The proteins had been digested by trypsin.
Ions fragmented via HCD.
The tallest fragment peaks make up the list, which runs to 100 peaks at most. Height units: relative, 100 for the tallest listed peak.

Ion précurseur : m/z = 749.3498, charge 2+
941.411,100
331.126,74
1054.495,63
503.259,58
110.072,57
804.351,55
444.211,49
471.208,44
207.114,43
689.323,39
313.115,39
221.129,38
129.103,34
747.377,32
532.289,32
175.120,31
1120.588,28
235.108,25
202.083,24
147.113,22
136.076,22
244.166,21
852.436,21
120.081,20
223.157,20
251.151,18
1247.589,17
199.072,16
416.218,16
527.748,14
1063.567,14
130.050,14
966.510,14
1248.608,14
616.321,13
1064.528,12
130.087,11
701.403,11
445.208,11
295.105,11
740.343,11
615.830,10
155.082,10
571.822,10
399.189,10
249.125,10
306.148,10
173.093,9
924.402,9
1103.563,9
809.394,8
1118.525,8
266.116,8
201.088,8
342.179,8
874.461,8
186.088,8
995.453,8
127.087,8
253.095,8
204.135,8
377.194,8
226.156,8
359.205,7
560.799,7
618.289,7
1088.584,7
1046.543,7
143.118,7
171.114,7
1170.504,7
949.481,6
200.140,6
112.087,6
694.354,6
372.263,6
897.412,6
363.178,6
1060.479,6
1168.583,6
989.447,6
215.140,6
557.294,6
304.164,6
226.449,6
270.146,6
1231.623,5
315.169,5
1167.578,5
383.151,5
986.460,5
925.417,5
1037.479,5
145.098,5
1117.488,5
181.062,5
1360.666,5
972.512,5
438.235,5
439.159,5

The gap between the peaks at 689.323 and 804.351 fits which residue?
Gap of 115.028 observed, consistent with residue mass 115.027 for aspartate (D).

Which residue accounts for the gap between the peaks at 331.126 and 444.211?
The interval measures 113.085 and matches leucine or isoleucine (L/I), residue mass 113.084.

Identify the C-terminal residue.
R (arginine).

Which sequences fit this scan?
(ac)-SSNIIHDADGSPSR
Confidence: 0.99

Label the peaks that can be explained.
imm. H (110.072); imm. R-NH3 (112.087); b1+ (130.050); y1+ (175.120); b2-H2O+ (199.072); internal SN (202.083); internal IH-CO (223.157); internal IH (251.151); internal HD (253.095); b3-H2O+ (313.115); internal SNI (315.169); b3+ (331.126); y3-NH3+ (342.179); y3+ (359.205); a4+ (416.218); internal HDAD (439.159); b4+ (444.211); y9++ (471.208); y5+ (503.259); y10++ (527.748); b5+ (557.294); y6+ (618.289); y7+ (689.323); b6+ (694.354); p-H2O++ (740.343); y8+ (804.351); y9+ (941.411); b9+ (995.453); y10+ (1054.495); y11+ (1167.578); y11+ 13C (1168.583)

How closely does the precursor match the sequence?
m/z (calc) = 749.3501; error = -0.3 ppm.

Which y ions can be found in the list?
y1, y3, y5, y6, y7, y8, y9, y10 and y11.

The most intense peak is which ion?
m/z 941.411 is y9+: the last 9 residues (HDADGSPSR), charge 1+.